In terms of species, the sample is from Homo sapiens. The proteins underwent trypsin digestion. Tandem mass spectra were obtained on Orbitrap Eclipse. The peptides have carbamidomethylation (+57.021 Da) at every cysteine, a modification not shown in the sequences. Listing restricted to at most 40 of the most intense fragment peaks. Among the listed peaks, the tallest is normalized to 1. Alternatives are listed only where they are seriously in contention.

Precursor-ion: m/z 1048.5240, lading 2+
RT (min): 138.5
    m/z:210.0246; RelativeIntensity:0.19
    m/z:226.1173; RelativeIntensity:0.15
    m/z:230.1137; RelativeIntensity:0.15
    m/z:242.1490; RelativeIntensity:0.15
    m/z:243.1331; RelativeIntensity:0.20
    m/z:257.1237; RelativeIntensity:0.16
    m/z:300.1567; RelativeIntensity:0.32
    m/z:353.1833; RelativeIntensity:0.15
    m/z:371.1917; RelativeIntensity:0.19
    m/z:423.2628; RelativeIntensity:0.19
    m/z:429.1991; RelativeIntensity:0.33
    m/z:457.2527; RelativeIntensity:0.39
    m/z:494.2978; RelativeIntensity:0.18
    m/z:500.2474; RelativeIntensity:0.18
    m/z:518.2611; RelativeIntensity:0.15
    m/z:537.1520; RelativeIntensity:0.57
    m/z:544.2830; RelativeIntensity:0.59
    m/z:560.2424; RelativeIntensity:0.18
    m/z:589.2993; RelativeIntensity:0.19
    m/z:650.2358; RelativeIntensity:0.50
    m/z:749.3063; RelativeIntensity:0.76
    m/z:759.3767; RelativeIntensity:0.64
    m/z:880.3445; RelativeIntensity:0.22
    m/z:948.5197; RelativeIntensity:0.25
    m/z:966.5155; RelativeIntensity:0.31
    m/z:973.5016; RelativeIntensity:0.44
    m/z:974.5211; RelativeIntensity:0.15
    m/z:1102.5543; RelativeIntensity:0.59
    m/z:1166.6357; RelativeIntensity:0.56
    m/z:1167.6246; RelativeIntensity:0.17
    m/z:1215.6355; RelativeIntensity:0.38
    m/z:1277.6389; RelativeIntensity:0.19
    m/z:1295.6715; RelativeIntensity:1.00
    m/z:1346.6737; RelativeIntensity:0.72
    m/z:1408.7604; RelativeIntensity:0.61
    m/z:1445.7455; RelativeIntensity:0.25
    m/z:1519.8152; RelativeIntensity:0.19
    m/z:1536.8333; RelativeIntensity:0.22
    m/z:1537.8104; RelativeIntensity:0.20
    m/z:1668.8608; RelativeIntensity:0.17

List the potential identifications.
ADLEMQIESLTEELAYLK, 0.99

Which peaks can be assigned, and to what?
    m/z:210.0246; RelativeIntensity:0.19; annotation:?
    m/z:226.1173; RelativeIntensity:0.15; annotation:?
    m/z:230.1137; RelativeIntensity:0.15; annotation:?
    m/z:242.1490; RelativeIntensity:0.15; annotation:?
    m/z:243.1331; RelativeIntensity:0.20; annotation:?
    m/z:257.1237; RelativeIntensity:0.16; annotation:?
    m/z:300.1567; RelativeIntensity:0.32; annotation:b3
    m/z:353.1833; RelativeIntensity:0.15; annotation:QIE-18 internal
    m/z:371.1917; RelativeIntensity:0.19; annotation:QIE internal
    m/z:423.2628; RelativeIntensity:0.19; annotation:y3
    m/z:429.1991; RelativeIntensity:0.33; annotation:b4
    m/z:457.2527; RelativeIntensity:0.39; annotation:?
    m/z:494.2978; RelativeIntensity:0.18; annotation:y4
    m/z:500.2474; RelativeIntensity:0.18; annotation:?
    m/z:518.2611; RelativeIntensity:0.15; annotation:?
    m/z:537.1520; RelativeIntensity:0.57; annotation:?
    m/z:544.2830; RelativeIntensity:0.59; annotation:?
    m/z:560.2424; RelativeIntensity:0.18; annotation:b5
    m/z:589.2993; RelativeIntensity:0.19; annotation:?
    m/z:650.2358; RelativeIntensity:0.50; annotation:?
    m/z:749.3063; RelativeIntensity:0.76; annotation:?
    m/z:759.3767; RelativeIntensity:0.64; annotation:?
    m/z:880.3445; RelativeIntensity:0.22; annotation:?
    m/z:948.5197; RelativeIntensity:0.25; annotation:y8-18
    m/z:966.5155; RelativeIntensity:0.31; annotation:y8
    m/z:973.5016; RelativeIntensity:0.44; annotation:?
    m/z:974.5211; RelativeIntensity:0.15; annotation:?
    m/z:1102.5543; RelativeIntensity:0.59; annotation:?
    m/z:1166.6357; RelativeIntensity:0.56; annotation:y10
    m/z:1167.6246; RelativeIntensity:0.17; annotation:?
    m/z:1215.6355; RelativeIntensity:0.38; annotation:?
    m/z:1277.6389; RelativeIntensity:0.19; annotation:?
    m/z:1295.6715; RelativeIntensity:1.00; annotation:y11
    m/z:1346.6737; RelativeIntensity:0.72; annotation:?
    m/z:1408.7604; RelativeIntensity:0.61; annotation:y12
    m/z:1445.7455; RelativeIntensity:0.25; annotation:?
    m/z:1519.8152; RelativeIntensity:0.19; annotation:y13-17
    m/z:1536.8333; RelativeIntensity:0.22; annotation:y13
    m/z:1537.8104; RelativeIntensity:0.20; annotation:?
    m/z:1668.8608; RelativeIntensity:0.17; annotation:?

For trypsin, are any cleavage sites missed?
Missed cleavages: none.